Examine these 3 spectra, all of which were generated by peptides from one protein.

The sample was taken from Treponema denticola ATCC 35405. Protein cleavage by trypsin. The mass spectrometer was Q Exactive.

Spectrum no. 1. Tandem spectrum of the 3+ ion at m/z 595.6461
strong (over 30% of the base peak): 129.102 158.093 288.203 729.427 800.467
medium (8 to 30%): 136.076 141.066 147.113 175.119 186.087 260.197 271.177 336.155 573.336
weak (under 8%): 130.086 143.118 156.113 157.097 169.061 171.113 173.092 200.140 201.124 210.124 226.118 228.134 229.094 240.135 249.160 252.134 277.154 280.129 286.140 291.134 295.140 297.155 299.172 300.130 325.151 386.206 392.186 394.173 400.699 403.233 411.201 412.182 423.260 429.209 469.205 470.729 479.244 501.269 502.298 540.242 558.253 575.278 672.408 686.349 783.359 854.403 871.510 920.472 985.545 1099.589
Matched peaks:
129.102,GV-CO internal
143.118,VA-CO internal
157.097,GV internal
158.093,a2
169.061,b2-NH3
171.113,VA internal
175.119,y1
186.087,b2
200.140,AK internal
228.134,AGV internal
229.094,NN internal
271.177,y2-NH3
286.140,AVD internal
288.203,y2
297.155,b3-NH3
299.172,AAGV internal
300.130,NNA internal
386.206,y3-NH3
392.186,b7-NH3++
400.699,b7++
403.233,y3
411.201,b4-H2O
412.182,b4-NH3
429.209,b4
501.269,KDEK internal
502.298,y4
540.242,b5-H2O
558.253,b5
573.336,y5
672.408,y6
686.349,b6
729.427,y7
783.359,b7-NH3
800.467,y8
871.510,y9
985.545,y10
1099.589,y11
What it could be: {"NAKDEKNNAAGVAVDLR": "firm, 99%"}

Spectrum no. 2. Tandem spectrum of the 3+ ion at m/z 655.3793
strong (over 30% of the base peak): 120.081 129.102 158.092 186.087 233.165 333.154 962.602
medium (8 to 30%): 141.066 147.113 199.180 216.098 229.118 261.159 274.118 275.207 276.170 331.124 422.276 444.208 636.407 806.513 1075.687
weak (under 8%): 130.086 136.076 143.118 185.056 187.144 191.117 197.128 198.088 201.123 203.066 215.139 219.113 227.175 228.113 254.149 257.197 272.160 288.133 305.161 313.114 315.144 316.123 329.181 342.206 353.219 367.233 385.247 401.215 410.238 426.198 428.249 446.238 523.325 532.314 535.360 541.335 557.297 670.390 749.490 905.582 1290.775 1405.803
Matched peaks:
120.081,immonium F
129.102,y1-H2O
130.086,y1-NH3
147.113,y1
158.092,a2
185.056,DS-H2O internal
186.087,b2
187.144,IT-CO internal
191.117,AF-CO internal
197.128,IT-H2O internal
198.088,SQ-H2O internal
199.180,IL-CO internal
201.123,LD-CO internal
203.066,DS internal
215.139,IT internal
216.098,SQ internal
219.113,AF internal
227.175,IL internal
229.118,LD internal
233.165,FI-CO internal
254.149,GIT-H2O internal
257.197,y2-H2O
261.159,FI internal
272.160,GIT internal
275.207,y2
276.170,FK internal
305.161,a3
313.114,DSQ-H2O internal
315.144,b3-H2O
329.181,SQL internal
331.124,DSQ internal
333.154,b3
385.247,GITL internal
422.276,y3
444.208,LDSQ internal
446.238,b4
535.360,y4
636.407,y5
749.490,y6
806.513,y7
905.582,y8
962.602,y9
1075.687,y10
1290.775,y12
1405.803,y13
What it could be: {"NAFILDSQLGVGITLFKK": "firm, 99%"}

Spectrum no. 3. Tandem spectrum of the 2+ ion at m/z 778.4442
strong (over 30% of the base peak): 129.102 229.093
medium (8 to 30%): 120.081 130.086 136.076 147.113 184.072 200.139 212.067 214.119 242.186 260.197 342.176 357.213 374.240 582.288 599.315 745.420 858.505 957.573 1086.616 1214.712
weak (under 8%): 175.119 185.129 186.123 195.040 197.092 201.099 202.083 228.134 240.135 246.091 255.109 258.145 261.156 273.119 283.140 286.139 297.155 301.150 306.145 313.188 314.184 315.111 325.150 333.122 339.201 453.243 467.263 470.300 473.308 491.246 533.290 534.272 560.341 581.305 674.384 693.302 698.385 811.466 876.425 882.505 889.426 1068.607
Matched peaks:
129.102,y1-H2O
130.086,y1-NH3
147.113,y1
184.072,NS-H2O internal
185.129,IA internal
186.123,VN-CO internal
200.139,NI-CO internal
201.099,a2
202.083,NS internal
212.067,b2-NH3
214.119,VN internal
228.134,NI internal
229.093,b2
240.135,KE-H2O internal
242.186,y2-H2O
255.109,ANS-H2O internal
258.145,KE internal
260.197,y2
273.119,ANS internal
283.140,NSV-H2O internal
301.150,NSV internal
314.184,a3
325.150,b3-NH3
342.176,b3
357.213,y3-NH3
374.240,y3
453.243,b4-NH3
470.300,IKEV internal
473.308,y4
533.290,b10-H2O++
560.341,y5
581.305,b5-H2O
582.288,b5-NH3
599.315,b5
674.384,y6
698.385,b6
745.420,y7
811.466,b7
858.505,y8
882.505,b8
957.573,y9
1068.607,y10-H2O
1086.616,y10
1214.712,y11
What it could be: {"NNIKEVIANSVNLK": "firm, 99%"}

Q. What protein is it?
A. Outer membrane protein beta-barrel domain-containing protein (TDE_2673, Q73JA2).

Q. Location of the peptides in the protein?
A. NAKDEKNNAAGVAVDLR (58-74), NAFILDSQLGVGITLFKK (109-126), NNIKEVIANSVNLK (215-228).

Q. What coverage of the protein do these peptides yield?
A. Covered residues: 49/235 (21%).